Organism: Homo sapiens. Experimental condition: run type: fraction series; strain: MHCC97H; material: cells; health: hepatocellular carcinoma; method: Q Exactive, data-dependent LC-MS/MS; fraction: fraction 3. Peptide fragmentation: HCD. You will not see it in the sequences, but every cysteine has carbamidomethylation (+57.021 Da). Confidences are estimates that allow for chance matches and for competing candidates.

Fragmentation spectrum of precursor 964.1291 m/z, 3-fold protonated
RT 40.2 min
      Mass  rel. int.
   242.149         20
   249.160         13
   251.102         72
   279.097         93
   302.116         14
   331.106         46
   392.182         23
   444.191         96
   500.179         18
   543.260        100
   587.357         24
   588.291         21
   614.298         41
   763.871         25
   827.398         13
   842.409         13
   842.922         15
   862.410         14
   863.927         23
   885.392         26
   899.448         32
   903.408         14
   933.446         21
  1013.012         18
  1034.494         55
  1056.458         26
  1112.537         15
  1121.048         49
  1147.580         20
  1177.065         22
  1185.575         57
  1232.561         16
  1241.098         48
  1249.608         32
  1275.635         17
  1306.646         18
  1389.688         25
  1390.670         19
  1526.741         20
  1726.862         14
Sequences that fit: {"DYIQESENIASLHNQITACDAVLER at M+1": 0.90}
Modifications: only the fixed ones; Formula: C121H193N35O45S; Species: Homo sapiens
Identified fragments: y(5) = 587.357; y(7) +CD = 862.410; y(8) +A = 933.446; y(9) +T = 1034.494; y(10) +I = 1147.580; y(11) +Q = 1275.635; y(12) +N = 1389.688; y(13) +H = 1526.741; y(13)^2+ = 763.871; y(15) +SL = 1726.862; y(15)^2+ = 863.927; y(16)^2+ +A = 899.448; y(18)^2+ +NI = 1013.012; y(20)^2+ +SE = 1121.048; y(21)^2+ +E = 1185.575; y(22)^2+ +Q = 1249.608; b(2) +DY = 279.097; b(3) +I = 392.182; y(20)-17^2+ = 1112.537; y(21)-17^2+ = 1177.065; y(22)-17^2+ = 1241.098; a(2) = 251.102; internal-IQ = 242.149